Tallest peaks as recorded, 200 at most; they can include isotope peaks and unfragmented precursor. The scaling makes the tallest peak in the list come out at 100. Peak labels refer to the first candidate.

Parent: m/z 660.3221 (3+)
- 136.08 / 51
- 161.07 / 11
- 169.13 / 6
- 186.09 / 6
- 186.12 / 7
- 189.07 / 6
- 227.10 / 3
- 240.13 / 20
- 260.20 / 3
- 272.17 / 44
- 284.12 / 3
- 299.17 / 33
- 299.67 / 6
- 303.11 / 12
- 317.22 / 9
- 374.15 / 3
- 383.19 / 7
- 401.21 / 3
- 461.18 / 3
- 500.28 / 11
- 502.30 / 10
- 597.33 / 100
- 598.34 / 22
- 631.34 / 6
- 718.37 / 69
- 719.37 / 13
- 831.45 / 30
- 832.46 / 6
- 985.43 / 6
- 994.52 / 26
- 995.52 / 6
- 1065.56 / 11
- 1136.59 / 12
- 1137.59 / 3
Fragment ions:
ion	m/z
y7	718.37
imm(Y)	136.08
int. GVAA	299.17
y8	831.45
y9	994.52
y7 13C	719.37
y11	1136.59
b3	303.11
a2	161.07
y10	1065.56
y5	502.30
y3	317.22
int. GK	186.12
int. PEGV	383.19
y6	631.34
y9 13C	995.52
y8 13C	832.46
int. NA	186.09
b2	189.07
b11	985.43
b4	374.15
int. PEG	284.12
y2	260.20
b5	461.18
int. PE	227.10
Best hit: GMNASPEGVAAYLSENAGKL
Est. probability: 99%
Modifications: none
Formula: C84H135N23O30S
Calculated monoisotopic mass: 1977.9466 Da
Precursor mass error: -1.1 ppm
Matched intensity: 62%
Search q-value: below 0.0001
Protein: Thioredoxin peroxidase (tsaA, Q88NW9)
Species: Pseudomonas putida
Observed mass: 1977.944 Da

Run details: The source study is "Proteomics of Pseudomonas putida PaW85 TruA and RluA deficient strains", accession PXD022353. Sample species: Pseudomonas putida KT2440. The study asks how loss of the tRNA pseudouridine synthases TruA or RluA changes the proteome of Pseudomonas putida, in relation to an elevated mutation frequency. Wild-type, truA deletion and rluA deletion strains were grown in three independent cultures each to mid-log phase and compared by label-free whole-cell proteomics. The sample: strain: PaW85 (KT2440 isogenic); material: whole cells; genotype: rluA deletion; medium: M9 glucose + casamino acids; time: mid-log phase. enzyme=trypsin. Mass spectrometer used: LTQ Orbitrap XL.